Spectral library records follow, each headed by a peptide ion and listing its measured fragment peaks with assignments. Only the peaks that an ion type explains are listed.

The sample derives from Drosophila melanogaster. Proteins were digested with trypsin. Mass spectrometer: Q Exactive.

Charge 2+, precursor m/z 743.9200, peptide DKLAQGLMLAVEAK
102.056	58	imm(E)
129.102	469	y1-18
147.113	227	y1
201.124	48	y2-17
218.150	147	y2
226.119	377	b2-18
227.103	42	b2-17
244.129	335	b2
329.183	90	y3-18
339.205	203	b3-18
347.191	108	y3
357.214	227	b3
428.250	114	b4
517.296	158	y5
556.308	54	b5
630.383	88	y6
735.404	92	prec-17^2
761.421	56	y7
931.526	432	y9
1041.574	107	b10
1042.560	251	y10-17
1059.573	228	y10
1130.624	487	y11
1140.635	41	b11
1243.691	202	y12
1486.827	999	prec
ID confidence: confident, 99%